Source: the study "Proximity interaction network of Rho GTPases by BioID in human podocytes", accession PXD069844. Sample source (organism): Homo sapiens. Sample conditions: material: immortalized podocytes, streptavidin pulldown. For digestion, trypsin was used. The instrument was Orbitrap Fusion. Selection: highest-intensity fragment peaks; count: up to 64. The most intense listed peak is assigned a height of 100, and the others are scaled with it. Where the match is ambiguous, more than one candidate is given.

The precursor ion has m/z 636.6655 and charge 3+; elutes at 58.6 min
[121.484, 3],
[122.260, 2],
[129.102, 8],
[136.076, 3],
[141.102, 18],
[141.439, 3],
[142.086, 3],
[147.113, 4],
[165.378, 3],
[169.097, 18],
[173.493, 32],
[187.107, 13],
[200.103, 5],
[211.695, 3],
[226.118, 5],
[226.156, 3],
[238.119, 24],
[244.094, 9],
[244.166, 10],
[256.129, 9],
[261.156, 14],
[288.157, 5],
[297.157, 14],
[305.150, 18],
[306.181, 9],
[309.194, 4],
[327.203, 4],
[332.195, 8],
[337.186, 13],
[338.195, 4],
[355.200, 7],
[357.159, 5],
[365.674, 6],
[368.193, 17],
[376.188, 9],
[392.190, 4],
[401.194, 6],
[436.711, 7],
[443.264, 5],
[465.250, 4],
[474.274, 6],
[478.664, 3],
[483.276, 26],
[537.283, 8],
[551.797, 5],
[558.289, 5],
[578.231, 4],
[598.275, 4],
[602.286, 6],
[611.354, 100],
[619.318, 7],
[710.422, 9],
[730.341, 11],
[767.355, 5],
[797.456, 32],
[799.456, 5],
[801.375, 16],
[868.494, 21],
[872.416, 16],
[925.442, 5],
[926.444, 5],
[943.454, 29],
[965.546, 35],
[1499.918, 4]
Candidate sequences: {"DQTK[+58.0055]AQAAAPASVPAQAPK": "70%", "something unlisted": "30%"}
Observed mass: 1906.975 Da
Assigned peaks: 129.102 -> y1-H2O | 141.102 -> int. AP-CO | 147.113 -> y1 | 169.097 -> int. AP | 187.107 -> int. SV | 200.103 -> int. AQ | 226.156 -> y2-H2O | 238.119 -> int. PAS-H2O | 244.094 -> b2 | 244.166 -> y2 | 256.129 -> int. PAS | 288.157 -> int. TK[+58.0055] | 297.157 -> int. PAQ | 306.181 -> y6++ | 355.200 -> int. PASV | 357.159 -> b6-NH3++ | 365.674 -> b6++ | 368.193 -> int. PAQA | 392.190 -> b7-H2O++ | 401.194 -> b7++ | 436.711 -> b8++ | 443.264 -> y4 | 465.250 -> int. PAQAP | 474.274 -> y10-H2O++ | 483.276 -> y10++ | 602.286 -> b5 | 611.354 -> y6 | 710.422 -> y7 | 730.341 -> b6 | 797.456 -> y8 | 801.375 -> b7 | 868.494 -> y9 | 872.416 -> b8 | 925.442 -> b9-H2O | 926.444 -> b9-H2O iso1 | 943.454 -> b9 | 965.546 -> y10